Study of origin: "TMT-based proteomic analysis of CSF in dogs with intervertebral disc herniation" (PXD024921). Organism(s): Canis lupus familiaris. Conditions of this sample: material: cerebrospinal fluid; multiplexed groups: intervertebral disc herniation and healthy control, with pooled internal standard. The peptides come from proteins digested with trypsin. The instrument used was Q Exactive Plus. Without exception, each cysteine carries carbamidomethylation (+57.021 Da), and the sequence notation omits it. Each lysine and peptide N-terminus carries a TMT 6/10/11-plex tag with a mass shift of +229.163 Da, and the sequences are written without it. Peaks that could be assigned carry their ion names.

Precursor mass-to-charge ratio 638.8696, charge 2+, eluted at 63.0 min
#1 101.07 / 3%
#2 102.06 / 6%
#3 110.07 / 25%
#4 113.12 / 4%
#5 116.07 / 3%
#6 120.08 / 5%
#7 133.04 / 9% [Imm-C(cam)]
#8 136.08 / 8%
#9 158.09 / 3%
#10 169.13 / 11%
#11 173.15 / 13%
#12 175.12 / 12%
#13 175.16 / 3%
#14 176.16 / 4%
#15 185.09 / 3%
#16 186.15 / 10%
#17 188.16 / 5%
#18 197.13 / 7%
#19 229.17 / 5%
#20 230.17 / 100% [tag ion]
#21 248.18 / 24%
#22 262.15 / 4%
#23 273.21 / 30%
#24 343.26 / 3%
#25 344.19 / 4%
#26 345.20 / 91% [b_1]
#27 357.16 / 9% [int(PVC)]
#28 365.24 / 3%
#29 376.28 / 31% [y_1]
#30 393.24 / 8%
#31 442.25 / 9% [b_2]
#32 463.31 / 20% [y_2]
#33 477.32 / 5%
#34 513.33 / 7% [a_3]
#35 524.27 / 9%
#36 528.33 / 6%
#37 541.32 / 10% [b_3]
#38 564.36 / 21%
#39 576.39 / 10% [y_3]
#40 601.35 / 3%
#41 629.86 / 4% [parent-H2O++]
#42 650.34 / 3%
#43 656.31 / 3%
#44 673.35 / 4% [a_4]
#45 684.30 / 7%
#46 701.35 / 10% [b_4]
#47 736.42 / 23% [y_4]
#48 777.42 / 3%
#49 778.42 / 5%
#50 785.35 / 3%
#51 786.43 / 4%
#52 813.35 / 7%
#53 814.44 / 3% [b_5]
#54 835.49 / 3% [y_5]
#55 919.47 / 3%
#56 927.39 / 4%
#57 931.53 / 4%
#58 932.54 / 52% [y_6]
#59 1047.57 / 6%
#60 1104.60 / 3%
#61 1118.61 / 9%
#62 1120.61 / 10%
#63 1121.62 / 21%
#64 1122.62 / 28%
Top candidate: DPVCLSK
Assignment confidence: 99%
Elemental formula: C50[13C]8H99N11[15N]2O16S
Monoisotopic mass: 1275.7263 Da
Intensity explained: 51%
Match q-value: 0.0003